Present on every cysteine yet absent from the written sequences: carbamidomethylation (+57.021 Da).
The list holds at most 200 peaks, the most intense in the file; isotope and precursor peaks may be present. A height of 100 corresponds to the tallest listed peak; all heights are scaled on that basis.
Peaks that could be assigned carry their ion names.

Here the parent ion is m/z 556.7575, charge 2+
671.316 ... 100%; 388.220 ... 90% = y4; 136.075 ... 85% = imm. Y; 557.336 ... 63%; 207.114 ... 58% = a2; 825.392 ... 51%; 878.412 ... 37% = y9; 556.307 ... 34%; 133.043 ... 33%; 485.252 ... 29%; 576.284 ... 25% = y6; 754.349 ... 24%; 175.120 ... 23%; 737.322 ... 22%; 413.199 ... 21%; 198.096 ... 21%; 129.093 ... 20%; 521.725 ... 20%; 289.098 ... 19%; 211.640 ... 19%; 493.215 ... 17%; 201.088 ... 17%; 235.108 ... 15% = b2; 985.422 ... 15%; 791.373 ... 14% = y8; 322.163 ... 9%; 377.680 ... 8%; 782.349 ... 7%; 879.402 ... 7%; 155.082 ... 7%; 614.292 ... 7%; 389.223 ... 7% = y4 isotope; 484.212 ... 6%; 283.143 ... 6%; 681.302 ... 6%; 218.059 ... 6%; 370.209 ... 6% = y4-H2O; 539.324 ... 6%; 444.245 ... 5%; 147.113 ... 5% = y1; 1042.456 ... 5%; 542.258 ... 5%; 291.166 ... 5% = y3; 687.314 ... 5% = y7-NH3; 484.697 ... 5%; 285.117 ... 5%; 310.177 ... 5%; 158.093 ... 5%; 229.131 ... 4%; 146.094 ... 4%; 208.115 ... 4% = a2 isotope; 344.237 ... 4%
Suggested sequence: AYSSQGMPGSK [99%]
Modifications: none
Molecular formula: C46H73N13O17S
Theoretical neutral mass: 1111.4968 Da
Share of listed intensity explained: 35%
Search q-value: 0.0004
Protein's organism: Brucella abortus
Observed mass: 1111.500 Da
Stretches of unproven order: A1-Y2, S4-Q5, G6-M7, G9-S10

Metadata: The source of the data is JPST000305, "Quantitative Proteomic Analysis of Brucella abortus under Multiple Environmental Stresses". This sample is of Brucella abortus origin. Sample conditions: strain: 104-M; material: cells. The digest was prepared with trypsin. Spectra from Q Exactive.